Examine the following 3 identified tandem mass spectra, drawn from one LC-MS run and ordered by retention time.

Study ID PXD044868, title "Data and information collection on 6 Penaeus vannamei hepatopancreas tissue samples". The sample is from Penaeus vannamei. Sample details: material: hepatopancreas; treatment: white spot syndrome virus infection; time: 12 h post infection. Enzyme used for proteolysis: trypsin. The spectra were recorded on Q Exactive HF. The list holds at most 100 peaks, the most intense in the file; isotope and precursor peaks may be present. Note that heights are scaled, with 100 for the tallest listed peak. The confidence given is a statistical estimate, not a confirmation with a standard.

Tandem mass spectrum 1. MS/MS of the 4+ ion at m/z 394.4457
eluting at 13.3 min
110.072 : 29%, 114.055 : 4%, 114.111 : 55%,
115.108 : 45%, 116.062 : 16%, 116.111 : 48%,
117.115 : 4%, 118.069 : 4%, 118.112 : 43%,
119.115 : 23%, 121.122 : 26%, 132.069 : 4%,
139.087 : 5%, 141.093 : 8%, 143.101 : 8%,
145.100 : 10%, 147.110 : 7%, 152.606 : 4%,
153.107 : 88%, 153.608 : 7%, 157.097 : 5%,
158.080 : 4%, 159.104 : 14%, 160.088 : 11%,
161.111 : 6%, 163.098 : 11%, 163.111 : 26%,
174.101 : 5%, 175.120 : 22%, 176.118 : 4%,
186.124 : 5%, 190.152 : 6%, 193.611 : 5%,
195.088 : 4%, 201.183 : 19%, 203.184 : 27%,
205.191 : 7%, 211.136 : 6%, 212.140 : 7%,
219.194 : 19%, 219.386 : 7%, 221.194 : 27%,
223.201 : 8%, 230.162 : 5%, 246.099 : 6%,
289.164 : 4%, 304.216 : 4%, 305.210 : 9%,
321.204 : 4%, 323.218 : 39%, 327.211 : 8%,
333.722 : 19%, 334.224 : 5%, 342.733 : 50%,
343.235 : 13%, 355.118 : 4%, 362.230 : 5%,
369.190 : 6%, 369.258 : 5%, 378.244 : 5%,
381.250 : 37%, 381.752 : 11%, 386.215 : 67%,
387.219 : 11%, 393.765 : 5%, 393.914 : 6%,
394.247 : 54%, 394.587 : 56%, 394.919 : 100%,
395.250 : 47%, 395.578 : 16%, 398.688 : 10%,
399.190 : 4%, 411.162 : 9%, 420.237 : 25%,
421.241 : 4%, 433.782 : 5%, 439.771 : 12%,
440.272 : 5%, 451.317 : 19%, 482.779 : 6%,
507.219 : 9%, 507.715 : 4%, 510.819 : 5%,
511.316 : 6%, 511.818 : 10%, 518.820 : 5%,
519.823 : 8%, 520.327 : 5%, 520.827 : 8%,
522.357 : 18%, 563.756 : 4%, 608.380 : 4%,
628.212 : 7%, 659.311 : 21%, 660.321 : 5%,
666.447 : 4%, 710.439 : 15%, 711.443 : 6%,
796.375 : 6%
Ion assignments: 175.12 y1+, 289.16 y2+, 386.22 y3+, 193.61 y3++, 659.31 y6+, 796.38 y7+, 398.69 y7++, 507.22 y9++, 563.76 y10++, 362.23 b1+, 369.19 y3-NH3+, 110.07 Imm-H, 114.11 tag reporter, 115.11 tag reporter, 116.11 tag reporter, 117.12 tag reporter, 118.11 tag reporter, 119.12 tag reporter, 121.12 tag reporter, 387.22 y3+ isotope, 399.19 y7++ isotope, 507.72 y9++ isotope
Match: (itraq8)-GSLGC(cam)HGTDPNR
P(correct): 0.99
Cleavages seen: 8 of 11; Protein: Carboxypeptidase A2-like (C7M84_015306, A0A423U9K3); Cleavage: one end was not made by the enzyme; Stretches of unproven order: G4-C5, G7-D9

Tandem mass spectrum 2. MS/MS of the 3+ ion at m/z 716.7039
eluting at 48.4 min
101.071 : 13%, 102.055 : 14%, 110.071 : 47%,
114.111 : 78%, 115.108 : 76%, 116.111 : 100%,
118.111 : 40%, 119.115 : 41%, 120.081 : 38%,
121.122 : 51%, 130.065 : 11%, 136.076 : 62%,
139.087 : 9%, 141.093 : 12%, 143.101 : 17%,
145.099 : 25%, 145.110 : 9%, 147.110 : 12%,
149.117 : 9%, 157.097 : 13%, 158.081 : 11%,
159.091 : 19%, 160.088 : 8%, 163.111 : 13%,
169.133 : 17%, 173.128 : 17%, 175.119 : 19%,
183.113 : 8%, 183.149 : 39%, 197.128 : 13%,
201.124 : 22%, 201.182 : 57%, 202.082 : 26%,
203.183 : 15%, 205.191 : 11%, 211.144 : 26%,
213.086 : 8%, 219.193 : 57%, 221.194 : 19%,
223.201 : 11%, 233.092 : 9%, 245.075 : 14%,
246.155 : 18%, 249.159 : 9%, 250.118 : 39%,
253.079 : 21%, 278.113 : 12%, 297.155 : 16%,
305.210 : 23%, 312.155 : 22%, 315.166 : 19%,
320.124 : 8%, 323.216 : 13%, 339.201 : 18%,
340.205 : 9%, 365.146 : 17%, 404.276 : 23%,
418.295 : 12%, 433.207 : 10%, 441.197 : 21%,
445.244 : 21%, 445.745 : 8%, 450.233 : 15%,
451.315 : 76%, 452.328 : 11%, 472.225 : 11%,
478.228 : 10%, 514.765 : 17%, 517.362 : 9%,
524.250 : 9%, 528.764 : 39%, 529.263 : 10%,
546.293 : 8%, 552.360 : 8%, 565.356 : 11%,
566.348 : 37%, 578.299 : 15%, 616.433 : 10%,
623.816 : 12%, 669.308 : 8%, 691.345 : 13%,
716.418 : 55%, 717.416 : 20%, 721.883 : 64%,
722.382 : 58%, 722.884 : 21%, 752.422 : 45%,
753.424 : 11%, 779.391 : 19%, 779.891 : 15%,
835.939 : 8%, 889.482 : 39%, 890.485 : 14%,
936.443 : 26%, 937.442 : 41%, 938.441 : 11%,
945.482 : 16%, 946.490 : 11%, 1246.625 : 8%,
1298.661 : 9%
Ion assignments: 451.32 y1+, 566.35 y2+, 752.42 y3+, 889.48 y4+, 445.24 y4++, 1246.63 y7+, 623.82 y7++, 721.88 y9++, 779.39 y10++, 835.94 y11++, 201.12 b2+, 315.17 b3+, 478.23 b4+, 183.11 b2-H2O+, 297.16 b3-H2O+, 173.13 a2+, 450.23 a4+, 312.16 internal DPV, 365.15 internal SNY, 441.20 internal PVDE, 102.06 Imm-E, 110.07 Imm-H, 136.08 Imm-Y, 159.09 Imm-W, 305.21 tag ion, 114.11 tag reporter, 115.11 tag reporter, 116.11 tag reporter, 118.11 tag reporter, 119.12 tag reporter, 121.12 tag reporter, 445.75 y4++ isotope, 722.38 y9++ isotope, 722.88 y9++ 2nd isotope, 753.42 y3+ isotope, 779.89 y10++ isotope, 890.49 y4+ isotope
Match: LSNYLDPVDELHWDK(itraq8)
P(correct): 0.99
Cleavages seen: 10 of 14; Protein: Hemocyanin (C7M84_018729, A0A3R7PEN2); Stretches of unproven order: L1-S2, P7-V8, D9-L11

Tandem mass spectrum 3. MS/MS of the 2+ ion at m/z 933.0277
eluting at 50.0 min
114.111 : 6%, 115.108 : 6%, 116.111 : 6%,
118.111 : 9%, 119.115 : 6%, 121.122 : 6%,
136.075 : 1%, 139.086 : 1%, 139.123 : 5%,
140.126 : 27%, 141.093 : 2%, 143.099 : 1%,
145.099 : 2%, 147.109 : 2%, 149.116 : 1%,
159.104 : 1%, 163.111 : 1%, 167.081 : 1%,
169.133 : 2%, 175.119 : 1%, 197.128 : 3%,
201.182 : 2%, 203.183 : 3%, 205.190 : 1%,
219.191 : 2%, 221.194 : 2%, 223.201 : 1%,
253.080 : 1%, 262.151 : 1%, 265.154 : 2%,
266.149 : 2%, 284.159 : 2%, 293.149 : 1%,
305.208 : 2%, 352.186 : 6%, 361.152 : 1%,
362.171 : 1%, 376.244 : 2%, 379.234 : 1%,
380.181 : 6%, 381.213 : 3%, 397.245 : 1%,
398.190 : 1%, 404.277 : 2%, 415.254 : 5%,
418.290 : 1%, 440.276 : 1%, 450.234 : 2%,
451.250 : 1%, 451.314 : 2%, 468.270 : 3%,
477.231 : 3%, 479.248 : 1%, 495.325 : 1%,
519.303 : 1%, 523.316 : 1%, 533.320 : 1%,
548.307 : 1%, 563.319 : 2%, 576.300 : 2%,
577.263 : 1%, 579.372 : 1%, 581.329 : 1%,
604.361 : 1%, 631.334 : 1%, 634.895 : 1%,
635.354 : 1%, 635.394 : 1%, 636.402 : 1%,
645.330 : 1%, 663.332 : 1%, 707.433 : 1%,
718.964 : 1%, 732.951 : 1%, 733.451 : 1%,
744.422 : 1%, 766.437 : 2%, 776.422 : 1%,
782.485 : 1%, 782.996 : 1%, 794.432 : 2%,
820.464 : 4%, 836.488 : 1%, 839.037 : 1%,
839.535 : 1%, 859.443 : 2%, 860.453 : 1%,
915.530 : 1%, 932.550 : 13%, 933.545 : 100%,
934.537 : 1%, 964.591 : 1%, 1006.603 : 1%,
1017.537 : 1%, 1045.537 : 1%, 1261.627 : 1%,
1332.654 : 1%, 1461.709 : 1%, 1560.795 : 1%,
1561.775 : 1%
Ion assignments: 451.31 y1+, 579.37 y2+, 707.43 y3+, 1006.60 y5+, 468.27 b1+, 631.33 b2+, 744.42 b3+, 859.44 b4+, 1045.54 b5+, 440.28 a1+, 136.08 Imm-Y, 114.11 tag reporter, 115.11 tag reporter, 116.11 tag reporter, 118.11 tag reporter, 119.12 tag reporter, 121.12 tag reporter, 860.45 b4+ isotope
Match: (itraq8)-YYLDWIQQK(itraq8)
P(correct): 0.90
Cleavages seen: 8 of 8; Cleavage: one end was not made by the enzyme; Stretches of unproven order: none